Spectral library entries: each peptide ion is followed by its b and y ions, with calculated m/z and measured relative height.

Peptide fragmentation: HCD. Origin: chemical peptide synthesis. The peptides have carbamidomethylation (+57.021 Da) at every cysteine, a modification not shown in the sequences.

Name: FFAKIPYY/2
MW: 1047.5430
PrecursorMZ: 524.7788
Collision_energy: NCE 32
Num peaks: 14
182.081 64 y1
295.144 17 b2
345.145 15 y2
352.710 5 b6 2+
366.181 6 b3
442.197 100 y3
494.276 9 b4
555.281 11 y4
607.360 23 b5
683.376 5 y5
704.413 11 b6
754.413 32 y6
867.476 9 b7
901.482 9 y7

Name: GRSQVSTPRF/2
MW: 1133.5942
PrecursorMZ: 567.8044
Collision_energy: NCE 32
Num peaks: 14
166.086 67 y1
214.130 24 b2
301.162 17 b3
419.240 35 y3
429.220 9 b4
485.265 76 b9 2+
520.288 9 y4
528.289 20 b5
607.320 67 y5
615.321 26 b6
706.388 48 y6
716.369 100 b7
834.447 17 y7
921.479 70 y8

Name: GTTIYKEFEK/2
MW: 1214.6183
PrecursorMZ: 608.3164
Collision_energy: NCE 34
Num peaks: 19
147.113 28 y1
159.076 13 b2
260.124 8 b3
276.155 8 y2
373.208 4 b4
422.216 8 y6 2+
423.224 27 y3
478.758 9 y7 2+
529.282 15 y8 2+
535.264 4 b9 2+
552.266 30 y4
579.806 5 y9 2+
680.361 38 y5
793.409 7 b7
843.425 100 y6
940.477 4 b8
956.509 29 y7
1057.556 22 y8
1069.520 4 b9

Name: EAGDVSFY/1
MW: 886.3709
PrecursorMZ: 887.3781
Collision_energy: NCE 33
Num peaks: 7
182.081 15 y1
201.087 15 b2
258.108 8 b3
329.150 30 y2
373.135 100 b4
472.204 19 b5
559.236 9 b6

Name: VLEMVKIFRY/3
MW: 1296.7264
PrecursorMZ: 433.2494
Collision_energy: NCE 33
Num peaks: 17
182.081 4 y1
213.160 12 b2
243.129 55 y3 2+
338.182 7 y2
342.202 3 b3
363.719 20 y5 2+
413.253 12 y6 2+
473.243 5 b4
478.773 24 y7 2+
485.251 43 y3
543.294 35 y8 2+
598.335 82 y4
599.836 43 y9 2+
726.430 100 y5
825.498 54 y6
956.539 32 y7
1085.581 6 y8

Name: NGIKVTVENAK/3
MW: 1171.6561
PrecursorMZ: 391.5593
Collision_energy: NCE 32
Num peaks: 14
147.113 47 y1
172.072 9 b2
218.150 28 y2
285.156 6 b3
332.193 43 y3
444.761 18 y8 2+
461.235 100 y4
478.264 8 b9 2+
512.319 5 b5
529.814 5 y10 2+
560.304 41 y5
613.367 6 b6
661.352 47 y6
760.420 26 y7

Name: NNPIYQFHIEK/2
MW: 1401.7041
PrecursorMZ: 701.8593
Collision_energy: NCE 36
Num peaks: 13
147.113 20 y1
229.093 70 b2
276.155 20 y2
326.146 37 b3
389.239 23 y3
482.748 6 y7 2+
526.298 51 y4
587.816 13 y9 2+
673.367 39 y5
801.425 19 y6
964.489 100 y7
1077.573 25 y8
1174.625 43 y9

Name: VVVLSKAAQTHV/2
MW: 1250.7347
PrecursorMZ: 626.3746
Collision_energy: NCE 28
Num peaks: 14
199.144 58 b2
255.145 25 y2
298.213 58 b3
356.193 8 y3
411.297 17 b4
477.772 25 y9 2+
527.306 100 y10 2+
555.289 17 y5
567.835 33 b11 2+
576.840 50 y11 2+
754.421 17 y7
841.453 50 y8
954.537 33 y9
1053.605 33 y10

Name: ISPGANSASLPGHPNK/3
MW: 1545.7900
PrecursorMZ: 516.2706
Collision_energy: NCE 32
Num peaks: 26
147.113 2 y1
201.123 22 b2
248.137 2 y4 2+
261.156 3 y2
325.174 45 y6 2+
358.208 35 y3
381.716 3 y7 2+
495.267 5 y4
504.267 1 y10 2+
552.289 9 y5
561.289 1 y11 2+
596.807 2 y12 2+
625.318 5 y13 2+
627.310 2 b7
649.342 100 y6
673.844 40 y14 2+
698.347 5 b8
717.360 5 y15 2+
762.426 7 y7
785.379 2 b9
849.458 18 y8
920.495 7 y9
1007.527 5 y10
1121.570 3 y11
1192.607 1 y12
1249.628 3 y13

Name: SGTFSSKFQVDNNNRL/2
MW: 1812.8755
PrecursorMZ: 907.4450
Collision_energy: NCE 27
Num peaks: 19
246.108 22 b3
624.328 22 y10 2+
630.332 56 y5
695.336 11 b7
711.360 22 y12 2+
745.359 44 y6
784.894 22 y13 2+
835.418 11 y14 2+
841.898 22 b15 2+
842.404 44 b8
844.427 33 y7
970.463 11 b9
972.486 44 y8
1069.531 11 b10
1119.554 100 y9
1184.558 22 b11
1247.649 22 y10
1334.681 22 y11
1421.713 22 y12

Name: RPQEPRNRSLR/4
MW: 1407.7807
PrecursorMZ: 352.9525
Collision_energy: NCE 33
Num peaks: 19
175.119 20 y1
191.614 2 b3 2+
254.161 28 b2
266.172 3 y4 2+
267.832 1 y6 3+
288.203 7 y2
300.182 100 y7 3+
323.193 8 y5 2+
375.235 10 y3
382.220 15 b3
385.883 2 y9 3+
412.230 3 b10 3+
418.234 18 y10 3+
439.733 1 b7 2+
449.770 4 y7 2+
511.262 21 b4
561.300 4 b9 2+
578.321 3 y9 2+
626.847 4 y10 2+